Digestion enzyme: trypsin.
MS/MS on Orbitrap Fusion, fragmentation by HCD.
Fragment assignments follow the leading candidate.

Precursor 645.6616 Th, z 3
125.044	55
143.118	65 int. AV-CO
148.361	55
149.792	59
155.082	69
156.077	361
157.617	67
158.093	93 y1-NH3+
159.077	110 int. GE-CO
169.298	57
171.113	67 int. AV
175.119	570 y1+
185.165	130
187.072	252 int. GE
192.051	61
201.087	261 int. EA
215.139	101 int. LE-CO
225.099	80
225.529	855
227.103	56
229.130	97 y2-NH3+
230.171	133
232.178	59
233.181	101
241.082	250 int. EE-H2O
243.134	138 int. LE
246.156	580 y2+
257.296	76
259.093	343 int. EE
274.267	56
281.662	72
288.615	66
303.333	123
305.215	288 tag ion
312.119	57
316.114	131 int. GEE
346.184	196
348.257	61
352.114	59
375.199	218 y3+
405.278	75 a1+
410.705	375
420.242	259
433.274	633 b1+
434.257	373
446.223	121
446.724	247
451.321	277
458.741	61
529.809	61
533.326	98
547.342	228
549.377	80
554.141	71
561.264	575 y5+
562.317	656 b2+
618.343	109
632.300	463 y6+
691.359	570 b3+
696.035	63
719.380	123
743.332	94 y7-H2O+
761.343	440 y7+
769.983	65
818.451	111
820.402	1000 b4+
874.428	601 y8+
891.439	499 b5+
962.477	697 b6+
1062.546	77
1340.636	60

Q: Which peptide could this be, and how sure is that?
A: (tmtpro)-QEEEAAVLEAGEEAR
Confidence: 99%

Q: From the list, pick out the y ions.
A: y1, y2, y3, y5, y6, y7 and y8.

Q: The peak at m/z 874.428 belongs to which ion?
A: You are looking at y8+ at m/z 874.428, which corresponds to the last 8 residues (LEAGEEAR), charge 1+.

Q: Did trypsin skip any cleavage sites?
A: No missed cleavages.